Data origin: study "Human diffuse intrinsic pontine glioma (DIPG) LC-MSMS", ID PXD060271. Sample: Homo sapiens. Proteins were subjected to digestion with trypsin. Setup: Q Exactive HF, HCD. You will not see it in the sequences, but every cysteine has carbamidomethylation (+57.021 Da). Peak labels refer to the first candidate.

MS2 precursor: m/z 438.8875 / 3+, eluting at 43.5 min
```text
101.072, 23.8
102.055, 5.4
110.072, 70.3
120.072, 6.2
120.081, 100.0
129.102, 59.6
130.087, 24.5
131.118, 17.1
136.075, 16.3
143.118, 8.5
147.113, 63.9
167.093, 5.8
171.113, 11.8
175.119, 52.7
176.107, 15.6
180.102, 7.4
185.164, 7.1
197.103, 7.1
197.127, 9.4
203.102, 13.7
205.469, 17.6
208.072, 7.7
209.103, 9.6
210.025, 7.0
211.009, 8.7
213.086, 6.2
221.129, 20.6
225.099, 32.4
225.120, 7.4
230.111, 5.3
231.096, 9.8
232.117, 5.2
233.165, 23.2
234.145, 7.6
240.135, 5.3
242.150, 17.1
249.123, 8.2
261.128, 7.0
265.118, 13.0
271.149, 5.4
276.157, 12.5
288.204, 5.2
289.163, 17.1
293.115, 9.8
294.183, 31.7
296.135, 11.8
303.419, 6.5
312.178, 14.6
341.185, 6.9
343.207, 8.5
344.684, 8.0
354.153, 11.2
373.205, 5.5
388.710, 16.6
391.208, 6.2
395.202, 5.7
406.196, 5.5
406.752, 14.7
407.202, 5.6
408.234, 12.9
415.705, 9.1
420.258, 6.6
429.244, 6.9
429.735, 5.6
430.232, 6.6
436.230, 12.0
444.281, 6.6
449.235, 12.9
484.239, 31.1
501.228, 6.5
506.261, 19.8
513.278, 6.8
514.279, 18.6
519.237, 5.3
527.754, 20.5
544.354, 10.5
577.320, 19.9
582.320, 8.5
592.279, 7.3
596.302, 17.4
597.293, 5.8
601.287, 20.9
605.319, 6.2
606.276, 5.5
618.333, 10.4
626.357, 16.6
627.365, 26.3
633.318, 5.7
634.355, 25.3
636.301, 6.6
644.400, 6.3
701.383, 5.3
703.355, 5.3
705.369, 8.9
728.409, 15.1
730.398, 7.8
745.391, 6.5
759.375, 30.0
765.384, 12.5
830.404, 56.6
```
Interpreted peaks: immonium H (110.072), immonium F (120.081), immonium Y (136.075), y1 (175.119), y3(2+) (225.120), a2 (233.165), internal SHA (296.135), y2 (312.178), y6(2+) (415.705), y3 (449.235), y7(2+) (484.239), y8-NH3(2+) (519.237), y8(2+) (527.754), y9-H2O(2+) (592.279), y4 (596.302), y9(2+) (601.287), y5 (759.375), y6 (830.404)
Interpretation: IFSHAYFHHR
ID confidence: secure, 99%
Modifications: none
Formula: C63H83N19O13
Calculated monoisotopic mass: 1313.6418 Da
Bond coverage: 9 of 9
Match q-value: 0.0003
Protein's organism: Homo sapiens